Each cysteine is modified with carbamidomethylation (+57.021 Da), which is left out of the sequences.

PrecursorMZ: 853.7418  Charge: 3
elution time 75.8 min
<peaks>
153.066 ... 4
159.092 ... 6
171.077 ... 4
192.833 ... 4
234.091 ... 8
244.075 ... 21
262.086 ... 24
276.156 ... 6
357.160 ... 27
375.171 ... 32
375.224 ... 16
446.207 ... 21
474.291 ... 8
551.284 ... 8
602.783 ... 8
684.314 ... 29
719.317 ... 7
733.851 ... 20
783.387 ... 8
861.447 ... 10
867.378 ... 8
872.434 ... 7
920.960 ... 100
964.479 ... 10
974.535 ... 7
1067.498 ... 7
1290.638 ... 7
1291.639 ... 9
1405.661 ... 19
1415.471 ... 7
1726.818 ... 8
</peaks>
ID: CTLAWSPPLQDGGSDISHYVVEK [secure, 99%]
Theoretical neutral mass: 2558.2111 Da; Backbone bonds with an ion: 13 of 22; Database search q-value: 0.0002; Protein match: Titin (Ttn, A2ASS6); Organism: Mus musculus; Measured neutral mass: 2558.204 Da
What each peak is: 276.16: y2 | 375.22: y3 | 474.29: y4 | 861.45: y7 | 974.54: y8 | 1290.64: y12 | 1405.66: y13 | 872.43: y16++ | 920.96: y17++ | 964.48: y18++ | 262.09: b2 | 375.17: b3 | 446.21: b4 | 719.32: b6 | 1726.82: y16-NH3 | 244.08: b2-H2O | 357.16: b3-H2O | 234.09: a2 | 551.28: int PPLQD | 159.09: Imm-W | 1291.64: y12 M+1

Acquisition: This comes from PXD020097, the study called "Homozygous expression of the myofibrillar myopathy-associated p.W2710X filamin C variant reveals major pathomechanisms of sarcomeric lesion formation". The analysed material came from Mus musculus. enzyme=trypsin. Measurements were performed with Q Exactive as the instrument.